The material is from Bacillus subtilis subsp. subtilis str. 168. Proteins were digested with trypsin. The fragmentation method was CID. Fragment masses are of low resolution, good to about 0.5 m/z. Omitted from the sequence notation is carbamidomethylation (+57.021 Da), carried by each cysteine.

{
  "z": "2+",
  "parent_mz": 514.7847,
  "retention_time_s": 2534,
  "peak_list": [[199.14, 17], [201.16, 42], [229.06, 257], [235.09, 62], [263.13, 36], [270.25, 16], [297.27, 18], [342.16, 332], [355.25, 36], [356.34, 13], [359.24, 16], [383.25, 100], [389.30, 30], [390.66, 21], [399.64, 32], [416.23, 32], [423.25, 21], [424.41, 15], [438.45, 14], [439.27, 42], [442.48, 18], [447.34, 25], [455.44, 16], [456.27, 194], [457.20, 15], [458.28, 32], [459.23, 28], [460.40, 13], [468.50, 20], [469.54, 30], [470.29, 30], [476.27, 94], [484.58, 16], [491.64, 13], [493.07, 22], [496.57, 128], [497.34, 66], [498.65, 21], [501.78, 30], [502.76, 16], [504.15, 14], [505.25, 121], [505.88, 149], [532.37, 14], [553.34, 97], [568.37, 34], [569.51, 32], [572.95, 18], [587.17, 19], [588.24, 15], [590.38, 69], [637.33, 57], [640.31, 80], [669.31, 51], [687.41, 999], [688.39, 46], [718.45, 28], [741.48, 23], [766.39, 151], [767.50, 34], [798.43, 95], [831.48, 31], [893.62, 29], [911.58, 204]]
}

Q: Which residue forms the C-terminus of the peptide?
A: Arginine, symbol R.

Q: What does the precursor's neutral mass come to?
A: With 1.00728 as the proton mass, (m/z − 1.00728) × 2 = 1027.555 Da.

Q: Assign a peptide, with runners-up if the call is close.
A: IDIGGPGMLR
Confidence: 99%

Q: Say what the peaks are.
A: y7 687.41, b3 342.16, b2 229.06, b5 456.27, prec-H2O 2+ 505.88, b6 553.34, y4 476.27, y7-H2O 669.31, y7 isotope 688.39, a2 201.16, b8 741.48, b5 isotope 457.20